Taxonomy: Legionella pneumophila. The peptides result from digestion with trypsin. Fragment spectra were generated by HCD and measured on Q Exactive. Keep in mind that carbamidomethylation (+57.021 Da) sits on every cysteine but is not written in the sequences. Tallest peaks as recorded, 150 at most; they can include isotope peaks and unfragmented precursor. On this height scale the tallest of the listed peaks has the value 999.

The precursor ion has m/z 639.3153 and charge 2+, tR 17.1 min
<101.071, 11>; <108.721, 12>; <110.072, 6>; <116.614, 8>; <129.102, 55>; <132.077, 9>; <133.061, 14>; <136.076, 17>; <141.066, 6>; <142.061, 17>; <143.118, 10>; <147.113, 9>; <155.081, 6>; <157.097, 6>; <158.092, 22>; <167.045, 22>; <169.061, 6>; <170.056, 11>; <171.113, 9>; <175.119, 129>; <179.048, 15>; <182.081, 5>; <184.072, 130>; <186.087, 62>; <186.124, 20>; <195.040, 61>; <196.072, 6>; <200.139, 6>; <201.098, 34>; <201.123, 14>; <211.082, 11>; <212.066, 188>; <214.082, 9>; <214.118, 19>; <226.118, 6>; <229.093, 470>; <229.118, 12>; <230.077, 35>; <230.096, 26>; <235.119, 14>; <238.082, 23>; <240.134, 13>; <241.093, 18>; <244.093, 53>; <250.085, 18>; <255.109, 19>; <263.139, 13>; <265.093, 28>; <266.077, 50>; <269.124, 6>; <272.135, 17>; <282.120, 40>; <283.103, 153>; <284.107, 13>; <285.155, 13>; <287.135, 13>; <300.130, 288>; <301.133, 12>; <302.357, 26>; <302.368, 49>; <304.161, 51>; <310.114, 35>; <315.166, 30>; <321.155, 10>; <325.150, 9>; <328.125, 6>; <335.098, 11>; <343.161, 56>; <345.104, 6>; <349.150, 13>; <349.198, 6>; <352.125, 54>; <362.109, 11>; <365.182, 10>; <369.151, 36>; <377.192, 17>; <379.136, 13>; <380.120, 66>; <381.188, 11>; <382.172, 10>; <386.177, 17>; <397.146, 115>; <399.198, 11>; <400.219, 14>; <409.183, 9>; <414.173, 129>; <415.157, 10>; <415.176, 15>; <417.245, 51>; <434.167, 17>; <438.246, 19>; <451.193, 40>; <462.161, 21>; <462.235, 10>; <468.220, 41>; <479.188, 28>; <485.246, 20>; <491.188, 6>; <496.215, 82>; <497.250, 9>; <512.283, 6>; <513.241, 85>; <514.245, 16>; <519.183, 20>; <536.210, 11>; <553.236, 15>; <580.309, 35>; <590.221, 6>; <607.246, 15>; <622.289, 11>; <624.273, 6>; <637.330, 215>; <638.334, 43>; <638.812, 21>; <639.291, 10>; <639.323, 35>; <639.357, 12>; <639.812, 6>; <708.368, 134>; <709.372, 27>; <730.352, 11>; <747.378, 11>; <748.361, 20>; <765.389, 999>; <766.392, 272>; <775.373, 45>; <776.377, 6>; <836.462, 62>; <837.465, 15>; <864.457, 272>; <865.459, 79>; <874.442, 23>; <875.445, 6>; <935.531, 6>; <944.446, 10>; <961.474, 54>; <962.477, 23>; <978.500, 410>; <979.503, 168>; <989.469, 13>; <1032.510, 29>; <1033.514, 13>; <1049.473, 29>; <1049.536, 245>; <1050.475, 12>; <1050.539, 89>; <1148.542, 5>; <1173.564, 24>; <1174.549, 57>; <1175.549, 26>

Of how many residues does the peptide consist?
Residues: 12.

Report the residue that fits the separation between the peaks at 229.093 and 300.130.
A difference of 71.037 is observed; it matches alanine (A), residue mass 71.037.

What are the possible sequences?
NNANVGAGYIER [99%]

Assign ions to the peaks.
175.119 -> y1 | 304.161 -> y2 | 417.245 -> y3 | 580.309 -> y4 | 637.330 -> y5 | 708.368 -> y6 | 765.389 -> y7 | 864.457 -> y8 | 978.500 -> y9 | 1049.536 -> y10 | 229.093 -> b2 | 300.130 -> b3 | 414.173 -> b4 | 513.241 -> b5 | 158.092 -> y1-NH3 | 287.135 -> y2-NH3 | 400.219 -> y3-NH3 | 747.378 -> y7-H2O | 748.361 -> y7-NH3 | 961.474 -> y9-NH3 | 1032.510 -> y10-NH3 | 211.082 -> b2-H2O | 212.066 -> b2-NH3 | 282.120 -> b3-H2O | 283.103 -> b3-NH3 | 397.146 -> b4-NH3 | 496.215 -> b5-NH3 | 553.236 -> b6-NH3 | 624.273 -> b7-NH3 | 201.098 -> a2 | 272.135 -> a3 | 386.177 -> a4 | 485.246 -> a5 | 129.102 -> internal-VG-CO | 157.097 -> internal-VG | 186.087 -> internal-NA | 186.124 -> internal-NV-CO | 214.118 -> internal-NV | 285.155 -> internal-ANV | 349.150 -> internal-GAGY | 399.198 -> internal-NANV | 136.076 -> Imm-Y | 230.096 -> b2 iso1 | 284.107 -> b3-NH3 iso1 | 301.133 -> b3 iso1 | 415.176 -> b4 iso1 | 514.245 -> b5 iso1 | 638.334 -> y5 iso1 | 709.372 -> y6 iso1 | 766.392 -> y7 iso1 | 865.459 -> y8 iso1 | 962.477 -> y9-NH3 iso1 | 979.503 -> y9 iso1 | 1033.514 -> y10-NH3 iso1 | 1050.539 -> y10 iso1

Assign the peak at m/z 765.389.
At m/z 765.389 the ion is y7, which denotes the last 7 residues (GAGYIER), charge 1+.

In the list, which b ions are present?
b2, b3, b4 and b5.

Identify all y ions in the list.
y1, y2, y3, y4, y5, y6, y7, y8, y9 and y10.

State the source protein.
Cobalt/zinc/cadmium efflux RND transporter, permease protein HelA (lpg1008, Q5ZWS7), residues 219 to 230.